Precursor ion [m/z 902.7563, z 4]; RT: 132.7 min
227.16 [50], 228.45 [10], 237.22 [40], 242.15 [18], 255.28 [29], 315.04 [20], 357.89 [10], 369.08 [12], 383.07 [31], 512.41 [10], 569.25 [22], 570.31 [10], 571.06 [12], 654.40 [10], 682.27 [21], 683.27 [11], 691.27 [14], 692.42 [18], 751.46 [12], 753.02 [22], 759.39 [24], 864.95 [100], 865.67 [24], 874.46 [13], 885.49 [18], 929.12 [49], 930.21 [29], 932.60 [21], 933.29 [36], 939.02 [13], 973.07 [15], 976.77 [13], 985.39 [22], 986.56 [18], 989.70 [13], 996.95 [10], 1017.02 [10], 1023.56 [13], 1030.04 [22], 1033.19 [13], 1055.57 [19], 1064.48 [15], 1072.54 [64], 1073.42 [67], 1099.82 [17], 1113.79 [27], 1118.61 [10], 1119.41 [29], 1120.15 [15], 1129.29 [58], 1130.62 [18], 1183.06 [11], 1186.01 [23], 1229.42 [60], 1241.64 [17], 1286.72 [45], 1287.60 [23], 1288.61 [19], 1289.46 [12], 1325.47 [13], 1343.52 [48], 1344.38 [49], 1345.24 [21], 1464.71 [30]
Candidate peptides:
- (ac)-VLQEGLLQLDSILSSLEPLHRPIESPGGSVLLR: 0.80
Precursor neutral mass: 3606.996 Da
Ions assigned: 864.95 (y16^2); 1072.54 (y20^2); 1229.42 (y23^2); 1129.29 (y21^2); 227.16 (a2); 929.12 (y17^2); 1343.52 (y25^2); 1286.72 (y24^2); 237.22 (b2-H2O); 383.07 (b3); 1464.71 (b13); 255.28 (b2); 865.67 (b23^3); 759.39 (y14^2); 1186.01 (y22^2); 985.39 (y18^2); 569.25 (b5); 682.27 (b6); 885.49 (y9); 1241.64 (b22^2); 1033.19 (y29^3); 989.70 (b18^2); 683.27 (b6+i); 570.31 (b5+i)

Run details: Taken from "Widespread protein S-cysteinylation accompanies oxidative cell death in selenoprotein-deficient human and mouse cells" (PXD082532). The study covers Homo sapiens and Mus musculus. The study asks whether disrupting selenocysteine metabolism upstream of GPX4 drives oxidative cell death, measuring protein S-cysteinylation. PSTK-knockout human HT-1080 cells and Txnrd1-knockout mouse Pfa1 cells were treated with or without buthionine sulfoximine to deplete glutathione, in the presence of liproxstatin-1, and cysteinylated, NEM-capped and unmodified cysteines were quantified in the same run. Sample details: extract: in-gel tryptic digest. Enzymatic digestion was performed using trypsin. Instrument used: Orbitrap Fusion Lumos. Fragmentation used: HCD. Low-resolution MS/MS; allow 0.5 m/z on fragment masses.